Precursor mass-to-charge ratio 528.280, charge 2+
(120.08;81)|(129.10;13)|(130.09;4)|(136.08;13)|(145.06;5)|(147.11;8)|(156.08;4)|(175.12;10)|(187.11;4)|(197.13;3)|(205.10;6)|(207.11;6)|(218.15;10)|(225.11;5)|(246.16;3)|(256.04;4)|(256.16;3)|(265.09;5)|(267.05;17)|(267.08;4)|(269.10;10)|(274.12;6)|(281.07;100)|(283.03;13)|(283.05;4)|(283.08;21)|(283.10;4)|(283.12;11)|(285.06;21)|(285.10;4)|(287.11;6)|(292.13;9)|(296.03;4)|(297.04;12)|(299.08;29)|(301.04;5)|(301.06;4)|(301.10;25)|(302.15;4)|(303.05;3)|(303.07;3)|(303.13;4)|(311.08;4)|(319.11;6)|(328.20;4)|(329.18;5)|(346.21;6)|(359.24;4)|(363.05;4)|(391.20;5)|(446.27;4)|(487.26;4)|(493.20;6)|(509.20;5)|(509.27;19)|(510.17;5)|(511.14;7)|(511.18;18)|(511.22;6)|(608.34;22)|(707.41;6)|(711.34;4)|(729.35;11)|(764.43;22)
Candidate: GSFGVVYQAK
Estimated confidence: confident
Other candidates: none
Monoisotopic mass: 1054.5447 Da | Share of listed intensity explained: 35% | Backbone bonds with an ion: 8 of 9 | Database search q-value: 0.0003 | Protein: Glycogen synthase kinase-3 beta (GSK3B, P49841) | Cleavage: one end was not made by the enzyme | Order taken from the database: G1-S2
Assignments: 147.11 y1 +K, 218.15 y2 +A, 346.21 y3 +Q, 509.27 y4 +Y, 608.34 y5 +V, 707.41 y6 +V, 764.43 y7 +G, 145.06 b2 +GS, 292.13 b3 +F, 129.10 y1-H2O, 130.09 y1-NH3, 328.20 y3-H2O, 329.18 y3-NH3, 274.12 b3-H2O, 256.16 int GVV, 391.20 int VYQ, 120.08 imm. F, 136.08 imm. Y

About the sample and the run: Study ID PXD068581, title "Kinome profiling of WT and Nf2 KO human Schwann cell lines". The material is from Homo sapiens. Kinome profiling of an immortalized human Schwann cell line (02.3 2lambda) comparing a control line with three NF2 knockout clones generated by CRISPR-Cas9, to find kinases altered by NF2 loss in schwannoma models. Kinases were enriched by multiplexed inhibitor beads and measured by LC-MS/MS. Conditions of this sample: strain: hTERT ipn02.3 2lambda Schwann cell line; material: cultured Schwann cells; genotype: NF2 knockout; clone: NF2 knockout clone 3; medium: DMEM with 10% fetal bovine serum; extract: multiplexed kinase inhibitor bead (MIB) enrichment. Protease for the digest: trypsin. The instrument in this experiment was Q Exactive HF; ions were fragmented by HCD.